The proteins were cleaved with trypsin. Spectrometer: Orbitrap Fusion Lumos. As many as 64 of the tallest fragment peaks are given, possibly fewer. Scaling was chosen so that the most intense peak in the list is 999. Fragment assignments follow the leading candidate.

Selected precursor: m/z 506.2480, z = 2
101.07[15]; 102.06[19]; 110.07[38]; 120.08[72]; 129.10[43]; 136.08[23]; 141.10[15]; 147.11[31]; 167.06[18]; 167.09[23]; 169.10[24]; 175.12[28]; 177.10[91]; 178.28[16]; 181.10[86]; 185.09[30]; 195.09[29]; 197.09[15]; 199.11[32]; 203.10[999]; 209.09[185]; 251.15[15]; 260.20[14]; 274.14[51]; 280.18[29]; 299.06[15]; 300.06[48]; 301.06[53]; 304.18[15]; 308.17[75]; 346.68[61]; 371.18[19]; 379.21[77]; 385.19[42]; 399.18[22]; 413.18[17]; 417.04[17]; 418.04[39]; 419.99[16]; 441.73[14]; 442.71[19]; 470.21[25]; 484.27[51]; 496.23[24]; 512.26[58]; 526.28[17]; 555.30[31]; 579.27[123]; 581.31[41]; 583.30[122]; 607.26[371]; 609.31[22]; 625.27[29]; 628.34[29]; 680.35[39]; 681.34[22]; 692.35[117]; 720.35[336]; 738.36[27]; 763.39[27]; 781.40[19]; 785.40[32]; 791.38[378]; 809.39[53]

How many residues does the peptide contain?
Residue count: 10.

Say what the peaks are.
ion	m/z
y2 +PS	203.10
y3 +A	274.14
y6 +GHI	581.31
y8 +GF	785.40
y9^2 +P	441.73
b6	625.27
b7 +I	738.36
b8 +A	809.39
y2-H2O	185.09
b2-H2O	209.09
b4-H2O	413.18
b5-H2O	470.21
b6-H2O	607.26
b7-H2O	720.35
b8-H2O	791.38
a1	102.06
a2	199.11
a8	781.40
int. AP-CO	141.10
int. GH-CO	167.09
int. AP	169.10
int. GH	195.09
int. HI	251.15
int. GHI	308.17
int. GHIA	379.21
int. GFGH	399.18
int. PGFGH	496.23
int. PGFGHI	609.31
imm(H)	110.07
imm(F)	120.08

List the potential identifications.
EPGFGHIAPS (confident)

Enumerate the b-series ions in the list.
b6, b7 and b8.

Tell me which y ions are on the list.
y2, y3, y6, y8 and y9.

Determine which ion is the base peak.
m/z 203.10: y2, the last 2 residues (PS), charge 1+.

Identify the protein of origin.
Cilia- and flagella-associated protein 90 (CFAP90, A4QMS7), residues 138 to 147.